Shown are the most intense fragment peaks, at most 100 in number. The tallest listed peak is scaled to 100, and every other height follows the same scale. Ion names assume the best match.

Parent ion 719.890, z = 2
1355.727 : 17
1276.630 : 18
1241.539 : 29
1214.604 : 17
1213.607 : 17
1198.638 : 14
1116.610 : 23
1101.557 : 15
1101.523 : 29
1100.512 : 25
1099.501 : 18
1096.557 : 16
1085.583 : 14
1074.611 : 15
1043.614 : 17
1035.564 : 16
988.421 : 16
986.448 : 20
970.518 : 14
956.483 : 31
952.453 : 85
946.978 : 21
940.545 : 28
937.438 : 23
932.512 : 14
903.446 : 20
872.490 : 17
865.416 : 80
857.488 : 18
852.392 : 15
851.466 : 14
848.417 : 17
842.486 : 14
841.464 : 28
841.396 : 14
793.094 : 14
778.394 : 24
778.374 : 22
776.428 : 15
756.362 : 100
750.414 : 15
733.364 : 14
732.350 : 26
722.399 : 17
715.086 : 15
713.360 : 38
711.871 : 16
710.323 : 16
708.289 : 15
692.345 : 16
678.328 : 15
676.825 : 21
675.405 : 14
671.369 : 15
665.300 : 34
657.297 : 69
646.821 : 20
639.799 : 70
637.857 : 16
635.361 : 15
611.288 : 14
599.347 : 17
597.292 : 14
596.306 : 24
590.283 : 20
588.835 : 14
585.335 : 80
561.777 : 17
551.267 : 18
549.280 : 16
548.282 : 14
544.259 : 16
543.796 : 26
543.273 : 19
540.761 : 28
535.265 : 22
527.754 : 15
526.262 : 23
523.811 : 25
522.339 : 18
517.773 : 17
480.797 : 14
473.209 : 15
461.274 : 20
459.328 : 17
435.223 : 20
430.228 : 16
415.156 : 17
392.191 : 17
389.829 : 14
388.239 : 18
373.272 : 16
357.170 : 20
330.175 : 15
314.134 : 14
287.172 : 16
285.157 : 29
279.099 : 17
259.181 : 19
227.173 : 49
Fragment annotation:
y4: 392.191
y6: 665.300
y7: 778.394
y8: 865.416
y9: 952.453
y10: 1099.501
b2: 227.173
y10 M+1: 1100.512
y10 M+2: 1101.523
Proposed sequence: LLIFSSISWMGGK (prob. 90%)
Formula: C68H107N15O17S; Calculated mass: 1437.7690 Da; Intensity explained: 16%; Backbone bonds with an ion: 7 of 12; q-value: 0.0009; Protein: Cell cycle control protein 50B (TMEM30B, Q3MIR4); Residues: 301-313; Precursor neutral mass: 1437.765 Da; Order taken from the database: S8-W9, M10-K13

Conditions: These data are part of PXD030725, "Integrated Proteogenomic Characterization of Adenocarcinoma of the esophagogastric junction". organism=Homo sapiens. The sample: material: esophagogastric junction tissue. Digestion was done with trypsin. Instrument of acquisition: autoflex.